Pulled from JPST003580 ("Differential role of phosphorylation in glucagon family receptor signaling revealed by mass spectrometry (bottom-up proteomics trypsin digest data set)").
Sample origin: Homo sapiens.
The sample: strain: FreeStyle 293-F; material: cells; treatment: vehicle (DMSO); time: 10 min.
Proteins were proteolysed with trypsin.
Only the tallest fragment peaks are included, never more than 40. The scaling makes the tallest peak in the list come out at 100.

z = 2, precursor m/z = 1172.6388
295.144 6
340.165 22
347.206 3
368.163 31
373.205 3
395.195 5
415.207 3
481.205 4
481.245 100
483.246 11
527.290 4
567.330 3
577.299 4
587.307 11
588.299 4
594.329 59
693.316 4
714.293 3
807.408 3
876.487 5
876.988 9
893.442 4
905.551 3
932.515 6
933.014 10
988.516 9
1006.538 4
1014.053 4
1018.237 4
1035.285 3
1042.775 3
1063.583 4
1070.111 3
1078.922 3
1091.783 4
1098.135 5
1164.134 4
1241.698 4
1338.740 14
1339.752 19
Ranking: {"[Carbamidomethyl]-YFILPDSLPLDTLLVDVEPK": "tentative, 40%"}
Neutral mass: 2343.263 Da
Interpreted peaks: 340.165 (a2); 368.163 (b2); 373.205 (y3); 481.245 (b3); 587.307 (y5); 594.329 (b4); 893.442 (b7); 932.515 (y17++); 933.014 (y17++ isotope); 988.516 (b8-H2O); 1006.538 (b8); 1164.134 (precursor-NH3++); 1241.698 (y11); 1338.740 (y12); 1339.752 (y12 isotope)